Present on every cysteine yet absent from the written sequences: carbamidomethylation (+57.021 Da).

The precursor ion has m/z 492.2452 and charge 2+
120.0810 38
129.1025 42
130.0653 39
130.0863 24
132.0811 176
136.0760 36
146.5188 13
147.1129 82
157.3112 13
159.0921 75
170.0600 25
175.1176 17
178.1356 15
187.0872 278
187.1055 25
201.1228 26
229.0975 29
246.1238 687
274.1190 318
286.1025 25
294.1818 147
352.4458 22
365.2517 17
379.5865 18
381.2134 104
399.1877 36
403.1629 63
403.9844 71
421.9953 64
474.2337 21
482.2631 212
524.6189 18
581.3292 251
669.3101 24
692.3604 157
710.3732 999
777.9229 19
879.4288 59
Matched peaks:
147.1129 → y1 +K
294.1818 → y2 +F
381.2134 → y3 +S
482.2631 → y4 +T
581.3292 → y5 +V
710.3732 → y6 +E
274.1190 → b2 +SW
403.1629 → b3 +E
129.1025 → y1-18
130.0863 → y1-17
692.3604 → y6-18
879.4288 → y7-17
246.1238 → a2
201.1228 → int. VT
120.0810 → imm(F)
159.0921 → imm(W)
ID: SWEVTSFK
How sure: very strong
Chemical formula: C46H66N10O14
Precursor mass error: -0.2 ppm
Share of listed intensity explained: 77%
Order taken from the database: S1-W2

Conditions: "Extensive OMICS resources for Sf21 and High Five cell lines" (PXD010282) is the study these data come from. The study's record names Spodoptera frugiperda and Trichoplusia ni. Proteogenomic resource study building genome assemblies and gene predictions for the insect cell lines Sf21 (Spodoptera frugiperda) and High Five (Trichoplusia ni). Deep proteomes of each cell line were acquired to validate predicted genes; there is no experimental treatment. Experimental condition: strain: High Five; material: cells; extract: tryptic peptides, high pH reversed-phase prefractionated; method: MaxQuant Andromeda peak list, HCD FTMS. Digestion of the proteins employed trypsin. Multiply charged fragments may be listed at their singly charged m/z, since the data were charge-deconvoluted.